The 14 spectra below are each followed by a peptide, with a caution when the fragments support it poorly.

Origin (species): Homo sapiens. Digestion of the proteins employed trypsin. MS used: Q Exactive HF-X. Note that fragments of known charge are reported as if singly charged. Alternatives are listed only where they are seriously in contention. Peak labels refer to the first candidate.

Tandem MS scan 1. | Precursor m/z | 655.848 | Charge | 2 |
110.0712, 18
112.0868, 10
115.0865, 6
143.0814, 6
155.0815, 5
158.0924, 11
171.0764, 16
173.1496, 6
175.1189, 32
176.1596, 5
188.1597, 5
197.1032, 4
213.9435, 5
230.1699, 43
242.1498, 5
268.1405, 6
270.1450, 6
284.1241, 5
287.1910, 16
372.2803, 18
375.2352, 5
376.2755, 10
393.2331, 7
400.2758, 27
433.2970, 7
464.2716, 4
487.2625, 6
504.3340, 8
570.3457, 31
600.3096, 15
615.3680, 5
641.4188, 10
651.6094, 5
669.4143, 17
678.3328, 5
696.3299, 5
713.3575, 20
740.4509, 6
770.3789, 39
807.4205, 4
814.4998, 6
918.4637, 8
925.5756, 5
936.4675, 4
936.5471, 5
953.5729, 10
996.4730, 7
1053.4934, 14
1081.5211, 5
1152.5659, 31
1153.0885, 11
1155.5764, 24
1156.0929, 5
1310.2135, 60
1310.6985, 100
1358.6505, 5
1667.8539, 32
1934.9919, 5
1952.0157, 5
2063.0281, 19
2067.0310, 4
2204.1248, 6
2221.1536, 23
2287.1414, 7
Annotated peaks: 175.12 y1 +R, 375.24 y3 +SL, 918.46 y9, 393.23 b1 +(tmt)-Y, 464.27 b2 +A, 807.42 b6, 936.47 b7 +E, 158.09 y1-NH3, 1310.70 prec, 112.09 imm. R-NH3, 230.17 cleaved tag
Match: (tmt)-YAASGQESLR (confidence 0.90)
Theoretical neutral mass: 1309.6829 Da; Backbone bonds with an ion: 5 of 9

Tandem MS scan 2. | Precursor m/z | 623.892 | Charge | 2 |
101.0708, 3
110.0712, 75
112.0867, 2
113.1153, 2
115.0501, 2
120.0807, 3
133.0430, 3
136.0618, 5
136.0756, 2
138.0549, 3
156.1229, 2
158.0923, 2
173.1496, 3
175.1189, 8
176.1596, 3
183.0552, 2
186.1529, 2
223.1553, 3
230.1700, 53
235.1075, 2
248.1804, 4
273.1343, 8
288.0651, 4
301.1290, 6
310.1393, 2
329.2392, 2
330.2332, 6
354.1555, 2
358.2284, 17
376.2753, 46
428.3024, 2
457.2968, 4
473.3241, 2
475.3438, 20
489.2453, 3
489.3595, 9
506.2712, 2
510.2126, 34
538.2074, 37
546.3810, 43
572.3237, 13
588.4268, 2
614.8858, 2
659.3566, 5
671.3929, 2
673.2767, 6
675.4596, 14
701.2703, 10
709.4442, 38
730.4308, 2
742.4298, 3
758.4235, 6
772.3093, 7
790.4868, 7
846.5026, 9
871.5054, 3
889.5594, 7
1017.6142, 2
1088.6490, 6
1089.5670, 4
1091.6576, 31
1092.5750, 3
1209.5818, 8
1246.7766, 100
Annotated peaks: 376.28 y1 +K(tmt), 489.36 y2 +L, 588.43 y3 +V, 675.46 y4 +S, 790.49 y5 +D, 889.56 y6 +V, 358.23 b1 +(tmt)-Q, 457.30 b2 +V, 572.32 b3 +D, 659.36 b4 +S, 758.42 b5 +V, 871.51 b6 +L, 330.23 a1, 730.43 a5, 614.89 prec-H2O^2+, 1246.78 prec, 101.07 imm. Q, 230.17 cleaved tag
Match: (tmt)-QVDSVLK(tmt) (confidence 0.99)
Theoretical neutral mass: 1245.7698 Da; Backbone bonds with an ion: 6 of 6

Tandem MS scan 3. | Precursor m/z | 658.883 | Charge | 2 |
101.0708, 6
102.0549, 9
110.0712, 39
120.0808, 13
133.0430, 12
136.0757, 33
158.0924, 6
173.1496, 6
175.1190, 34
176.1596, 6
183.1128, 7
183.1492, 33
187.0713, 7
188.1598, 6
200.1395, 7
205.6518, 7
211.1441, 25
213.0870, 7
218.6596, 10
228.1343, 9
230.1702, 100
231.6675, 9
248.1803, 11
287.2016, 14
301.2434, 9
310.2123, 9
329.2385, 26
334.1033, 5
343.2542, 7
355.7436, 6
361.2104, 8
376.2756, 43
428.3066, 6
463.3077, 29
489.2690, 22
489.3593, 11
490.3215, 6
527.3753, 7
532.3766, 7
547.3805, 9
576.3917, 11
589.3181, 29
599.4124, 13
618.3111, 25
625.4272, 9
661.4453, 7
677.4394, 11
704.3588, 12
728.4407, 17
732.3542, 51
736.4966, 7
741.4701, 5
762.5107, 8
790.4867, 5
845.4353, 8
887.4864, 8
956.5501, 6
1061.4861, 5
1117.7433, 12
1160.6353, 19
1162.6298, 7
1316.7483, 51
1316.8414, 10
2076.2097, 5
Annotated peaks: 175.12 y1 +R, 728.44 y7, 956.55 y9 +LD, 361.21 b1 +(tmt)-M, 589.32 b3 +LD, 887.49 b6 +LQG, 158.09 y1-NH3, 1316.75 prec, 101.07 imm. Q, 230.17 cleaved tag
Match: (tmt)-MLDLQGAALR (confidence 0.90)
Theoretical neutral mass: 1315.7485 Da; Backbone bonds with an ion: 4 of 9

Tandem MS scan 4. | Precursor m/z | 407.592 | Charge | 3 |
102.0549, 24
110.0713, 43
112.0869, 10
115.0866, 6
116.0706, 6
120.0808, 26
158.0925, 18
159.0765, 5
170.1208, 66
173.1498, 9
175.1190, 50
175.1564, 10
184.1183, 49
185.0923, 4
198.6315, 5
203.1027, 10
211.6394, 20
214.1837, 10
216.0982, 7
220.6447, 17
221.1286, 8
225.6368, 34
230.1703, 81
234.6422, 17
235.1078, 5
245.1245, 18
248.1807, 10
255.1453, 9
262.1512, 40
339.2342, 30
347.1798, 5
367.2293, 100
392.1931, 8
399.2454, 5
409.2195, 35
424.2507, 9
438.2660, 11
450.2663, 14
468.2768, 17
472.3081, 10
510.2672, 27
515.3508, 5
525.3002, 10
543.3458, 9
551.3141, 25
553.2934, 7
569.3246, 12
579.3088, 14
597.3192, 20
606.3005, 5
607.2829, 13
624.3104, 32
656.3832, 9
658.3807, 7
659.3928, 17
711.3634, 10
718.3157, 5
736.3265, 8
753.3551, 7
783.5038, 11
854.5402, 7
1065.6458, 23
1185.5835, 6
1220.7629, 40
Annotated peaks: 175.12 y1 +R, 783.50 y5, 854.54 y6 +A, 367.23 b1 +(tmt)-H, 184.12 b1^2+, 438.27 b2 +A, 158.09 y1-NH3, 515.35 y2-NH3, 339.23 a1, 1220.76 prec, 110.07 imm. H, 112.09 imm. R-NH3, 230.17 cleaved tag
Match: (tmt)-HAPPGK(tmt)R (confidence 0.75)

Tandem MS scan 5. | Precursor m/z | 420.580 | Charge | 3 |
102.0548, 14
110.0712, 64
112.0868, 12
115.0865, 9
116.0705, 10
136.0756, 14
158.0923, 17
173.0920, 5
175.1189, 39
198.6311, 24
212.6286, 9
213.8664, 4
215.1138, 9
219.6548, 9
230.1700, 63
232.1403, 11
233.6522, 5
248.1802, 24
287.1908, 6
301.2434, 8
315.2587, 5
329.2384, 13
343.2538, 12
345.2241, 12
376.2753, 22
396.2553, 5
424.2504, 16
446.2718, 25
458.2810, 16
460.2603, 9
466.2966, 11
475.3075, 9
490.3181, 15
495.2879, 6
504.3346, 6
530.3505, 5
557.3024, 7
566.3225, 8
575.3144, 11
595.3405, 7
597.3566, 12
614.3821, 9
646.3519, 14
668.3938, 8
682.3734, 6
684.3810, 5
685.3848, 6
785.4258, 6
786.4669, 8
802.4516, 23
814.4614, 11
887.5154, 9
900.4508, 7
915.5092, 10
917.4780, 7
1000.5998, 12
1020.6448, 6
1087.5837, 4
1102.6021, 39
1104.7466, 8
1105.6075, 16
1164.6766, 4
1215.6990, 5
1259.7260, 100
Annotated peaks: 175.12 y1 +R, 232.14 y2 +G, 345.22 y3 +L, 446.27 y4 +T, 575.31 y5 +E, 646.35 y6 +A, 802.45 y7 +R, 917.48 y8 +D, 343.25 b1 +(tmt)-I, 458.28 b2 +D, 614.38 b3 +R, 814.46 b5 +AE, 915.51 b6 +T, 158.09 y1-NH3, 215.11 y2-NH3, 557.30 y5-H2O, 785.43 y7-NH3, 900.45 y8-NH3, 597.36 b3-NH3, 668.39 b4-NH3, 315.26 a1, 786.47 a5, 887.52 a6, 1259.73 prec, 102.05 imm. E, 112.09 imm. R-NH3, 230.17 cleaved tag
Match: (tmt)-IDRAETLGR (confidence 0.99)
Theoretical neutral mass: 1258.7196 Da; Backbone bonds with an ion: 8 of 8

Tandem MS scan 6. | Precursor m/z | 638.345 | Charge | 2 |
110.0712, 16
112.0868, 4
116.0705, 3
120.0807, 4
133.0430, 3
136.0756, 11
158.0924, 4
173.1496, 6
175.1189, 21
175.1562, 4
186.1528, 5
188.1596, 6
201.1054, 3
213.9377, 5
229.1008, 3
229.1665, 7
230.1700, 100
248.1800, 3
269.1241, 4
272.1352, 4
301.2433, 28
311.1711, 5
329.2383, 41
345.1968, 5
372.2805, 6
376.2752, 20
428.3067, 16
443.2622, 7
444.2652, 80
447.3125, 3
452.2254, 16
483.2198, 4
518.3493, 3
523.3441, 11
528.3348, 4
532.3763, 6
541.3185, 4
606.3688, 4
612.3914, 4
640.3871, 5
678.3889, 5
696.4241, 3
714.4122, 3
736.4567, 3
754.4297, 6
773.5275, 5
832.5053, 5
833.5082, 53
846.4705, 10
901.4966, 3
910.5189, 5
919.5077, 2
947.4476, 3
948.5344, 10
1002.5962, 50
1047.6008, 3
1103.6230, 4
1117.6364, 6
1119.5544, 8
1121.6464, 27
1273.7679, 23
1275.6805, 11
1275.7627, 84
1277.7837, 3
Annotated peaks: 175.12 y1 +R, 947.45 y7, 329.24 b1 +(tmt)-V, 528.33 b3 +AQ, 714.41 b4 +W, 158.09 y1-NH3, 272.14 y2-NH3, 301.24 a1, 372.28 a2, 1275.68 prec, 112.09 imm. R-NH3, 133.04 imm. C(cam), 230.17 cleaved tag
Match: (tmt)-VAQWLC(cam)NR (confidence 0.90)
Theoretical neutral mass: 1274.6757 Da; Backbone bonds with an ion: 4 of 7

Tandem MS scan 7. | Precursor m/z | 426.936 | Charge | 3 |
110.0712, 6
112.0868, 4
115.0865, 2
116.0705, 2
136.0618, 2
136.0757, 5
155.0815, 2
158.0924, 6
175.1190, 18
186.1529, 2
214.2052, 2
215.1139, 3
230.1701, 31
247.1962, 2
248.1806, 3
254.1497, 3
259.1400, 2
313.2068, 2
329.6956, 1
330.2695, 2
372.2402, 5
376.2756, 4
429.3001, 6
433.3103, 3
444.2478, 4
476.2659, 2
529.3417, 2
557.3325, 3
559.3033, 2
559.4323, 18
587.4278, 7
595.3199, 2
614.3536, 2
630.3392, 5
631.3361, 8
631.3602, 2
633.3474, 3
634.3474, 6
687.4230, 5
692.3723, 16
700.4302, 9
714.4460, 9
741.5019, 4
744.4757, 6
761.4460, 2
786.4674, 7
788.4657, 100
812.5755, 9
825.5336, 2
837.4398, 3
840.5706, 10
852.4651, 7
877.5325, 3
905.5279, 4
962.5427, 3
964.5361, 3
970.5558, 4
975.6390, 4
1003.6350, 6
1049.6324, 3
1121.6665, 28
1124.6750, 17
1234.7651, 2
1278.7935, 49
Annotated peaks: 175.12 y1 +R, 595.32 y5, 692.37 y6 +P, 587.43 b1 +(tmt)-K(tmt), 741.50 b3 +PG, 840.57 b4 +V, 1003.64 b5 +Y, 158.09 y1-NH3, 259.14 y2-NH3, 559.43 a1, 812.58 a4, 975.64 a5, 1278.79 prec, 112.09 imm. R-NH3, 136.08 imm. Y, 230.17 cleaved tag
Match: (tmt)-K(tmt)PGVYTR (confidence 0.99)
Theoretical neutral mass: 1277.7862 Da; Backbone bonds with an ion: 6 of 6

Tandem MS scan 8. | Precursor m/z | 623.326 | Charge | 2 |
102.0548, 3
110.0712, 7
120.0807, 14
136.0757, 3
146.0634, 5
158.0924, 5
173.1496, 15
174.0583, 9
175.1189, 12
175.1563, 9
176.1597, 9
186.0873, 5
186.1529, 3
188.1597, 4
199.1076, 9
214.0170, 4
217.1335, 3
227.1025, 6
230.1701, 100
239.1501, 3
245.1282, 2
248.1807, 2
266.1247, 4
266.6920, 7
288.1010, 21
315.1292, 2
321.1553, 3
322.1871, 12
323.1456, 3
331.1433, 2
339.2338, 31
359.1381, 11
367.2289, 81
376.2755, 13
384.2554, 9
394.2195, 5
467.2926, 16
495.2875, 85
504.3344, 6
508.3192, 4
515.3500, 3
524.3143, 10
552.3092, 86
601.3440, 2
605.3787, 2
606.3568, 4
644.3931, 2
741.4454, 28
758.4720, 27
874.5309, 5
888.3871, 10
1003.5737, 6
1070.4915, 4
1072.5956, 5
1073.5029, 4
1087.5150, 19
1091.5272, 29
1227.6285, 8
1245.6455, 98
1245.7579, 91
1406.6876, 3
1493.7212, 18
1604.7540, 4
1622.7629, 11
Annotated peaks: 376.28 y1 +K(tmt), 758.47 y4 +PER, 1072.60 y7 +NAE, 174.06 b1 +(ac)-M, 288.10 b2 +N, 359.14 b3 +A, 515.35 y2-NH3, 644.39 y3-NH3, 741.45 y4-NH3, 146.06 a1, 331.14 a3, 1245.65 prec, 102.05 imm. E, 230.17 cleaved tag
Match: (ac)-MNAEPERK(tmt) (confidence 0.90)
Theoretical neutral mass: 1244.6386 Da; Backbone bonds with an ion: 5 of 7

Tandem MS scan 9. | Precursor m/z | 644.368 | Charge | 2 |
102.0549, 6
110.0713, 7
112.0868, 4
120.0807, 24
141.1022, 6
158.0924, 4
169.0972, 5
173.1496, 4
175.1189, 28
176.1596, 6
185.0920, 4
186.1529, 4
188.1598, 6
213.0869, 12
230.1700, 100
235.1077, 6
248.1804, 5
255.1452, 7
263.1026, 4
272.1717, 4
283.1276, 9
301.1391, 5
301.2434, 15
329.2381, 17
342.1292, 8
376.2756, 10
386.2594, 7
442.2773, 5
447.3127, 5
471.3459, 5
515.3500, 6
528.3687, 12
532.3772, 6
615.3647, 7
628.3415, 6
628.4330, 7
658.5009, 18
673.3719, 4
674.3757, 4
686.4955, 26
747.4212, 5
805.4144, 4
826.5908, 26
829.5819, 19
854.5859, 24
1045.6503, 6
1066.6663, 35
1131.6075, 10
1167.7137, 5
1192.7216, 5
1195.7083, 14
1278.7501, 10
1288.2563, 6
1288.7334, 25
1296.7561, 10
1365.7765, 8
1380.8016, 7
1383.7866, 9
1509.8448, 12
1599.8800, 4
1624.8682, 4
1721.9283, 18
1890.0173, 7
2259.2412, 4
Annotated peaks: 175.12 y1 +R, 272.17 y2 +P, 615.36 y5 +MLV, 673.37 b4, 158.09 y1-NH3, 255.15 y2-NH3, 112.09 imm. R-NH3, 230.17 cleaved tag
Match: (tmt)-SQIDMLVPR (confidence 0.90)
Theoretical neutral mass: 1286.7219 Da; Backbone bonds with an ion: 3 of 8

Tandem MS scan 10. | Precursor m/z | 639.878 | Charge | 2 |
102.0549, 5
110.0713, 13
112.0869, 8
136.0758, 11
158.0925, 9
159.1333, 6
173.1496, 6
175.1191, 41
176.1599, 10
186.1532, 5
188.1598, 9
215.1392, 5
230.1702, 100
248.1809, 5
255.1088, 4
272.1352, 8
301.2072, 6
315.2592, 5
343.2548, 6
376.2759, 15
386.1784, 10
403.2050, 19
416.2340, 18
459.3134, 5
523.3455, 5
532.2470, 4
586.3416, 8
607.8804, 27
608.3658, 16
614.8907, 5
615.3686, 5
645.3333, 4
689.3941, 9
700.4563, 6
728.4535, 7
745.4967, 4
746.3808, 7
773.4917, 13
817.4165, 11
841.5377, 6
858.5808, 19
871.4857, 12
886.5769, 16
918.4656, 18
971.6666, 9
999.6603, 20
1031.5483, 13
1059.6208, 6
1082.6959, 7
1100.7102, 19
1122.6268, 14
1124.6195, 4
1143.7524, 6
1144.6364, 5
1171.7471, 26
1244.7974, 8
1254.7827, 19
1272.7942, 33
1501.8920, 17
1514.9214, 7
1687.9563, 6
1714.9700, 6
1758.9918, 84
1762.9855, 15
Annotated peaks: 376.28 y1 +K(tmt), 343.25 b1 +(tmt)-L, 586.34 b3 +QD, 315.26 a1, 230.17 cleaved tag
Match: (tmt)-LQDVSMK(tmt) (confidence 0.80)

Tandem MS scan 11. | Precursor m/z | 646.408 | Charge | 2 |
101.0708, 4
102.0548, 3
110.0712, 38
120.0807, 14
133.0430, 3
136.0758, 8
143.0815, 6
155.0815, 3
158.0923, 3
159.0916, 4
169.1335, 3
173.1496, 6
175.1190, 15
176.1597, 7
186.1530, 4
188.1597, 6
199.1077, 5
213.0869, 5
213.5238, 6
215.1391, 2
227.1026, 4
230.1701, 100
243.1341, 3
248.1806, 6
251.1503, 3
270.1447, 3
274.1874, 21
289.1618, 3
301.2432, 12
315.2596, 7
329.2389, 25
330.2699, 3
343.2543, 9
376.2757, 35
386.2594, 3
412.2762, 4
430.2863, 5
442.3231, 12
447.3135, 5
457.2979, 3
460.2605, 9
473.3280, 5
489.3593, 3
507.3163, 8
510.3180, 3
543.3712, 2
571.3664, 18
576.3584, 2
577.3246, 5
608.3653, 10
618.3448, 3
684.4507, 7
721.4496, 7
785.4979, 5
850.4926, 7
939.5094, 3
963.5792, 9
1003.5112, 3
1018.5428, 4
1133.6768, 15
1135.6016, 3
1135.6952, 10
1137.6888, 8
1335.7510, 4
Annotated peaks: 376.28 y1 +K(tmt), 507.32 y2 +M, 608.37 y3 +T, 721.45 y4 +L, 850.49 y5 +E, 963.58 y6 +L, 329.24 b1 +(tmt)-V, 442.32 b2 +L, 571.37 b3 +E, 684.45 b4 +L, 785.50 b5 +T, 301.24 a1, 543.37 a3, 102.05 imm. E, 230.17 cleaved tag
Match: (tmt)-VLELTMK(tmt) (confidence 0.99)
Theoretical neutral mass: 1290.7987 Da; Backbone bonds with an ion: 6 of 6

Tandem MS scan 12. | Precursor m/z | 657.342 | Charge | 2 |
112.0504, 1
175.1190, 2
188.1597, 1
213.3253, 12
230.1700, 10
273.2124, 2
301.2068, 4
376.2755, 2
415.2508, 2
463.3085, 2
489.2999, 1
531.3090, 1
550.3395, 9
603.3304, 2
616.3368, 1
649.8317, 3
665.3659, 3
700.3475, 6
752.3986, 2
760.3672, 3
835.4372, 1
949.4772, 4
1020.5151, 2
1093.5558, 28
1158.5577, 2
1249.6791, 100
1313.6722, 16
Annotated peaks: 376.28 y1 +K(tmt), 463.31 y2 +S, 550.34 y3 +S, 665.37 y4 +D, 752.40 y5 +S, 301.21 b1 +(tmt)-A, 415.25 b3 +GG, 835.44 y6-CH4SO, 949.48 y8-CH4SO, 700.35 b6-CH4SO, 273.21 a1, 1313.67 prec, 230.17 cleaved tag
Match: (tmt)-AGGM(ox)SDSSK(tmt) (confidence 0.90)
Theoretical neutral mass: 1312.6699 Da; Backbone bonds with an ion: 7 of 8

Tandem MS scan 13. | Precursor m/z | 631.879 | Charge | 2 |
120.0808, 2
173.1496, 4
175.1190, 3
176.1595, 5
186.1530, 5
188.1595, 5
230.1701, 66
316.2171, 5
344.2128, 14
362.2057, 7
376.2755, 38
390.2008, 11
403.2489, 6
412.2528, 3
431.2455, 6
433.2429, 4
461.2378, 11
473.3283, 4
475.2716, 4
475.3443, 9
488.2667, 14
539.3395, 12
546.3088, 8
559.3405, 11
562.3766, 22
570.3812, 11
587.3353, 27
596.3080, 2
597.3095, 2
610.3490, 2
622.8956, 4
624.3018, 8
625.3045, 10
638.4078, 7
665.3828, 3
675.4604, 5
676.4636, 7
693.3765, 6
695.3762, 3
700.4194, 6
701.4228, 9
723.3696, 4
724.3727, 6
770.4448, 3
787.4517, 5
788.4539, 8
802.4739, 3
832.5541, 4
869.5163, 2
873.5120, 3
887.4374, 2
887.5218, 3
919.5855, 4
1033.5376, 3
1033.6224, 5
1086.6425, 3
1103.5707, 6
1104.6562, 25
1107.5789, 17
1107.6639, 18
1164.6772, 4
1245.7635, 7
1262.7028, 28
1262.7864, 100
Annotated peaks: 376.28 y1 +K(tmt), 473.33 y2 +P, 570.38 y3 +P, 475.27 b3 +(tmt)-SSA, 546.31 b4 +A, 693.38 b5 +F, 700.42 y4-NH3, 665.38 a5, 120.08 imm. F, 230.17 cleaved tag
Match: (tmt)-SSAAFPPK(tmt) (confidence 0.90)
Theoretical neutral mass: 1261.7436 Da; Backbone bonds with an ion: 5 of 7

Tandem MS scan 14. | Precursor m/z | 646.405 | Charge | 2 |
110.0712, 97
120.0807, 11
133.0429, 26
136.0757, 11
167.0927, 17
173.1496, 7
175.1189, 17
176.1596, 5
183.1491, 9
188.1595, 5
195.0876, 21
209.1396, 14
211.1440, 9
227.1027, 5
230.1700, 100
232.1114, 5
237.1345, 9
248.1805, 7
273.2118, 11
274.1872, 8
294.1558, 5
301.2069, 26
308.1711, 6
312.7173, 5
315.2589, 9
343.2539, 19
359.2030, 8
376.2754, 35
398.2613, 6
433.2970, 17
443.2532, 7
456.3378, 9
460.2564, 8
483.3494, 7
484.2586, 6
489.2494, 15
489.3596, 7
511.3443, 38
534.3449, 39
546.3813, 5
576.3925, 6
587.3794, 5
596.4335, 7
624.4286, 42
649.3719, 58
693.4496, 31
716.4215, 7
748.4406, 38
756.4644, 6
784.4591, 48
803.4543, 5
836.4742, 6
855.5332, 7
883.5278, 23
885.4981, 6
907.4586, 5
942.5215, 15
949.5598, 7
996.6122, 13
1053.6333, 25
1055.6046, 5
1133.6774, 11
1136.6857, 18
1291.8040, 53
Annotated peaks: 376.28 y1 +K(tmt), 489.36 y2 +I, 576.39 y3 +S, 836.47 y5 +ME, 949.56 y6 +L, 343.25 b1 +(tmt)-L, 456.34 b2 +L, 587.38 b3 +M, 716.42 b4 +E, 803.45 b5 +S, 315.26 a1, 1291.80 prec, 230.17 cleaved tag
Match: (tmt)-LLMESIK(tmt) (confidence 0.90)
Theoretical neutral mass: 1290.7987 Da; Backbone bonds with an ion: 6 of 6